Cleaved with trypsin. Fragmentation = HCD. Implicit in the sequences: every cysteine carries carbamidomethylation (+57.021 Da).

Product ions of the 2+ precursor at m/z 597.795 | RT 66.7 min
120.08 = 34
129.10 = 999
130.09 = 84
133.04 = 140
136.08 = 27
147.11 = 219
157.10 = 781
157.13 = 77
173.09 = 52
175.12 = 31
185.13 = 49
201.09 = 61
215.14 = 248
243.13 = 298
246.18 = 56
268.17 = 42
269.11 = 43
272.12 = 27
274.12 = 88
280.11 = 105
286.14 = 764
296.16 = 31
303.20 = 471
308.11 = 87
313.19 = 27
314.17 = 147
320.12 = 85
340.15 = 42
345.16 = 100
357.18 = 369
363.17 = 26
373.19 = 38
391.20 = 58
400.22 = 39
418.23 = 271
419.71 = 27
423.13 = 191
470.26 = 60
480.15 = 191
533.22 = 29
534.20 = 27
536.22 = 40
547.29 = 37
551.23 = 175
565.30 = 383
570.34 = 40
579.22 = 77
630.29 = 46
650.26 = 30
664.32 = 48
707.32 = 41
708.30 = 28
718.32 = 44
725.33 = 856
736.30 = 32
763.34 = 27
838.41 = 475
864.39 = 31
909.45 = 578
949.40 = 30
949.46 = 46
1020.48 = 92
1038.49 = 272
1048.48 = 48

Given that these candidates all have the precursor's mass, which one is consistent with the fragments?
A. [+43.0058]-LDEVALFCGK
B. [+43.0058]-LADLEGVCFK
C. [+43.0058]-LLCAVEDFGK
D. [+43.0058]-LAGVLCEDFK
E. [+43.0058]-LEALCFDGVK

The answer is E. How many b and y ions does each candidate match? 5 for A, 4 for B, 4 for C, 4 for D and 18 for E.

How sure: very high
Peak assignments: a1 = 129.10, y6 = 725.33, b1 = 157.10, b2 = 286.14, y8 = 909.45, y7 = 838.41, y3 = 303.20, y5 = 565.30, b3 = 357.18, y9 = 1038.49, y4 = 418.23, y1 = 147.11, internal CFD = 423.13, internal CFDG = 480.15, internal EAL = 314.17, imm. C(cam) = 133.04, internal CF-CO = 280.11, internal ALC = 345.16, y9-H2O = 1020.48, internal LC = 274.12, internal CF = 308.11, internal FDG = 320.12, y1-NH3 = 130.09, internal AL-CO = 157.13, internal EA = 201.09, b4 = 470.26, y2 = 246.18, internal EA-CO = 173.09, internal AL = 185.13, b9 = 1048.48, b5 = 630.29, y6-H2O = 707.32, internal LCFD = 536.22, y4-H2O = 400.22, y5-H2O = 547.29, imm. F = 120.08, internal EAL-H2O = 296.16, b8 = 949.40, y6-NH3 = 708.30, internal DGV = 272.12, y7++ = 419.71, y6++ = 363.17